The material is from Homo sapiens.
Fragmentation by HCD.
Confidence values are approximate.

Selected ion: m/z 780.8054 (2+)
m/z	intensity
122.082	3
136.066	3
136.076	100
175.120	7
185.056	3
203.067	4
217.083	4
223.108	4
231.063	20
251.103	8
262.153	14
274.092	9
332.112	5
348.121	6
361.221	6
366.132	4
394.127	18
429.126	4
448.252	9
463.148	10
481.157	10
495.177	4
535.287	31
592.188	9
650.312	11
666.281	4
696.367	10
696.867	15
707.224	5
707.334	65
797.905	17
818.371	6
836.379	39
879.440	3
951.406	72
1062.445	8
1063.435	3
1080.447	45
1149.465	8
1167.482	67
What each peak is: 136.076 (Imm-Y), 951.406 (y_9), 1167.482 (y_11), 707.334 (y_7), 1080.447 (y_10), 836.379 (y_8), 535.287 (y_5), 231.063 (b_2), 394.127 (b_3), 262.153 (y_2), 650.312 (y_6), 463.148 (b_4-H2O), 481.157 (b_4), 448.252 (y_4), 592.188 (b_5-H2O), 1149.465 (y_11-H2O), 251.103 (int YS), 1062.445 (y_10-H2O), 175.120 (y_1), 361.221 (y_3), 818.371 (y_8-H2O), 332.112 (int SED), 707.224 (b_6-H2O), 223.108 (int YS-CO), 203.067 (a_2), 495.177 (int DYSE), 366.132 (a_3), 217.083 (int SE)
Candidates:
1) DDYSEDEGDSSVSR | 0.99
PTMs: none
Theoretical neutral mass: 1559.5860 Da
Share of listed intensity explained: 88%
Backbone bonds with an ion: 12 of 13
Species: Homo sapiens
Order not fixed by the main ion series: none